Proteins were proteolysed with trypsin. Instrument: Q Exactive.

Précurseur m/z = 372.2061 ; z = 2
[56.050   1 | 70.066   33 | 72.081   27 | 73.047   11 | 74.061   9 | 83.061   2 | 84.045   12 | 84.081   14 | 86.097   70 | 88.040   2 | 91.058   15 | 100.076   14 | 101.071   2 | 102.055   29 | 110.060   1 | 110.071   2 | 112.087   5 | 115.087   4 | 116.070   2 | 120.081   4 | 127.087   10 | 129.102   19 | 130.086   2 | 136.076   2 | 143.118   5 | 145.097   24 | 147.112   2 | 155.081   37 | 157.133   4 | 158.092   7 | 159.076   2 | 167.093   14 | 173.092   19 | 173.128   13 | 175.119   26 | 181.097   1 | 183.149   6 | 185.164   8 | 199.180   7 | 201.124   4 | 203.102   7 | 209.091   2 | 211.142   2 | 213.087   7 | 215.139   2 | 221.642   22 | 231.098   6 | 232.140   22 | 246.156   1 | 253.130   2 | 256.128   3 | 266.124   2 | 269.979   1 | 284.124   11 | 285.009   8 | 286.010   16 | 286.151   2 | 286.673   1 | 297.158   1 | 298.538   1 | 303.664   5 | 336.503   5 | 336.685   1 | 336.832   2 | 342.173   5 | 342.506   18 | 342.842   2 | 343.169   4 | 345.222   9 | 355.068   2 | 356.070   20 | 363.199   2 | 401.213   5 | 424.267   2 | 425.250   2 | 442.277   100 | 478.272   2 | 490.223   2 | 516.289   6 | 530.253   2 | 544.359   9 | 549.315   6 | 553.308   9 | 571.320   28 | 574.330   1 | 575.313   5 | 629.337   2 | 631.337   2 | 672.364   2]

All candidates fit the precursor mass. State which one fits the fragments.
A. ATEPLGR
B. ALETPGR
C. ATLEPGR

A
Matched b and y ions per candidate: 9 for A, 4 for B and 6 for C.

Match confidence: 0.99
Interpreted peaks: y1 175.119, y2 232.140, y3 345.222, y4 442.277, y4++ 221.642, y5 571.320, y6 672.364, y6++ 336.685, b2 173.092, y1-NH3 158.092, y4-H2O 424.267, y4-NH3 425.250, y5-H2O 553.308, b2-H2O 155.081, b3-H2O 284.124, a2 145.097, precursor-H2O++ 363.199, int(PL-CO) 183.149, int(TE-CO) 203.102, int(PL) 211.142, int(TE-H2O) 213.087, int(TE) 231.098, imm(P) 70.066, imm(T) 74.061, imm(E-H2O) 84.045, imm(L/I) 86.097, imm(E) 102.055, imm(R-NH3) 112.087